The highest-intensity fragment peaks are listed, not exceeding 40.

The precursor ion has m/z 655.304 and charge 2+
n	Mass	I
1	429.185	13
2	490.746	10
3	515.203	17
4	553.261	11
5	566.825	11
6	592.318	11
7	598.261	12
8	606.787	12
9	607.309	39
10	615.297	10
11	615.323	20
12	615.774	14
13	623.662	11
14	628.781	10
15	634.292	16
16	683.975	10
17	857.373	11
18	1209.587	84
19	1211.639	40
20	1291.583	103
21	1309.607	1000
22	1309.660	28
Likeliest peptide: LTHTGERPY[Phospho]R
Probability correct: 0.60
Next best: something else [0.40]
Precursor neutral mass: 1308.593 Da
Explained peaks:
| m/z | ion |
|---|---|
| 429.185 | y6++ |
| 515.203 | y3 |
| 857.373 | y6 |
| 1309.607 | parent |

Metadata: Species: Homo sapiens. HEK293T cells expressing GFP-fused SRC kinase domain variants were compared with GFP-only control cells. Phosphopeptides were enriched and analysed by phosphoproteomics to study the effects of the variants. The sample: strain: HEK293T; material: cell lysate; extract: TiO2 phosphopeptide enrichment. The peptides result from digestion with trypsin.